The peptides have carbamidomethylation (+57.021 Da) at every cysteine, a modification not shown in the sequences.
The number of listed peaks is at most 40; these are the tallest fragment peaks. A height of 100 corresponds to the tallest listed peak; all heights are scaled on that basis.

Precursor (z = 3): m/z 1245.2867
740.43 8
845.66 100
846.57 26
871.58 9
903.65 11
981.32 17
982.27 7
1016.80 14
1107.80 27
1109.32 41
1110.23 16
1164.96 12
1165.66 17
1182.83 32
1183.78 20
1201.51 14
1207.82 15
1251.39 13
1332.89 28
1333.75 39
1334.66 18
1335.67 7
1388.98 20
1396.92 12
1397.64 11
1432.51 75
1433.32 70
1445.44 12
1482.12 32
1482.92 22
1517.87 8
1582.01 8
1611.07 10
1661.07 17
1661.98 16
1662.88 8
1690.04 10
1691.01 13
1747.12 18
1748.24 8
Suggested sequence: IKGDTGSLVAQYHFGQAGVDSLRPYVEGGFGHQSR (90%)
Mods: none
Elemental formula: C165H249N49O51
Monoisotopic mass: 3732.8397 Da
Explained intensity: 68%
Bonds covered: 16 of 34
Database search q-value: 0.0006
Neutral mass: 3732.838 Da
Labelled peaks: {"845.66": "y15++ or y8", "871.58": "b9", "981.32": "y18++", "1016.80": "y19++", "1107.80": "y31+++", "1109.32": "y21++", "1164.96": "y33+++", "1182.83": "y22++", "1201.51": "b23++", "1207.82": "y34+++", "1251.39": "y23++", "1332.89": "y24++", "1333.75": "y12", "1334.66": "y12 isotope", "1396.92": "y25++", "1432.51": "y26++", "1445.44": "b27++", "1482.12": "y27++", "1517.87": "b14", "1582.01": "y29++", "1661.07": "y31++", "1690.04": "y15", "1691.01": "y15 isotope", "1747.12": "y33++"}

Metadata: Proteins were digested with trypsin. Recorded on LTQ Orbitrap Velos. Fragment tolerance: 0.5 m/z.